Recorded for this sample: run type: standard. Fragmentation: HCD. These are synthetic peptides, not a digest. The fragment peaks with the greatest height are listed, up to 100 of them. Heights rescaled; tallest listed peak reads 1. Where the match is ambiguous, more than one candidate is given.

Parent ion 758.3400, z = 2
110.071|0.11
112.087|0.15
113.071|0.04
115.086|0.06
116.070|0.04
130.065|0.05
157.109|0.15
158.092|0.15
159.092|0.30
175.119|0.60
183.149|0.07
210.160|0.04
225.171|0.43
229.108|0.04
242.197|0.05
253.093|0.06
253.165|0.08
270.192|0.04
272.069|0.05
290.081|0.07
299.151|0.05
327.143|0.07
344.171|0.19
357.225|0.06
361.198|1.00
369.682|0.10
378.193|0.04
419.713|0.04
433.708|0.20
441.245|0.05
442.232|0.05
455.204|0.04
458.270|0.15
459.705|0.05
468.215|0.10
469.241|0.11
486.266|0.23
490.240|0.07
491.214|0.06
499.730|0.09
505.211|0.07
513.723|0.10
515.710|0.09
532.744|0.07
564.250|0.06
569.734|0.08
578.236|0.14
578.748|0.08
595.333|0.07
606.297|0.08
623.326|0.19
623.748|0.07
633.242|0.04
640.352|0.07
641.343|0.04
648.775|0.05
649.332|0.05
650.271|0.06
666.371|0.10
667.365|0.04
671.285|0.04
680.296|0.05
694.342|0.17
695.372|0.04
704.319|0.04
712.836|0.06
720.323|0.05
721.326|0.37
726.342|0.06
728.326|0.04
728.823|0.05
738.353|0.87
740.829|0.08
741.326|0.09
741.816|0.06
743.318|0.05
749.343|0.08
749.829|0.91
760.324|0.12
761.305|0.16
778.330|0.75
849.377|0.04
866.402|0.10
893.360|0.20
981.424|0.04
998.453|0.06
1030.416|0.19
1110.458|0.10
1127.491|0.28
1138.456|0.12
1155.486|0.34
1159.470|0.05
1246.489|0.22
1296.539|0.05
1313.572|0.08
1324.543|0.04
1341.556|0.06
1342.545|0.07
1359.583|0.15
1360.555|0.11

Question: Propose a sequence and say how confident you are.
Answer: RISEHDQC[+57.0215]EWR
Est. probability: 99%

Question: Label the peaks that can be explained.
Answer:
| m/z | ion |
|---|---|
| 361.198 | y2 |
| 749.829 | parent-NH3++ |
| 738.353 | b6 |
| 778.330 | y5 |
| 175.119 | y1 |
| 721.326 | b6-NH3 |
| 1155.486 | b9 |
| 159.092 | immonium W |
| 1127.491 | a9 |
| 486.266 | b4 |
| 1246.489 | y9 |
| 893.360 | y6 |
| 433.708 | b7++ |
| 344.171 | y2-NH3 |
| 1030.416 | y7 |
| 623.326 | b5 |
| 761.305 | y5-NH3 |
| 1359.583 | y10 |
| 458.270 | a4 |
| 158.092 | y1-NH3 |
| 112.087 | immonium R-NH3 |
| 157.109 | y1-H2O |
| 1138.456 | b9-NH3 |
| 760.324 | y5-H2O |
| 469.241 | b4-NH3 |
| 110.071 | immonium H |
| 369.682 | b6++ |
| 513.723 | b8++ |
| 515.710 | y7++ |
| 749.343 | parent-H2O++ |
| 606.297 | b5-NH3 |
| 253.165 | b2-NH3 |
| 1313.572 | a10 |
| 569.734 | b9-NH3++ |
| 290.081 | internal C[+57.0215]E |
| 505.211 | b8-NH3++ |
| 1342.545 | y10-NH3 |
| 623.748 | y9++ |
| 595.333 | a5 |
| 490.240 | y3 |
| 650.271 | y4 |
| 253.093 | internal HD |
| 357.225 | b3 |
| 1341.556 | b10 |
| 242.197 | a2 |
| 680.296 | y10++ |
| 272.069 | internal C[+57.0215]E-H2O |
| 671.285 | b10++ |
| 270.192 | b2 |
| 849.377 | b7-NH3 |
| 633.242 | y4-NH3 |
| 1324.543 | b10-NH3 |

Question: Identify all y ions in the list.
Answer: y1, y2, y3, y4, y5, y6, y7, y9 and y10.

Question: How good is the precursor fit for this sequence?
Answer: Using the theoretical m/z of 758.3415, one obtains an error of -2.0 ppm.

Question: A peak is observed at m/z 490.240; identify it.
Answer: You are looking at y3 at m/z 490.240, which corresponds to the last 3 residues (EWR), charge 1+.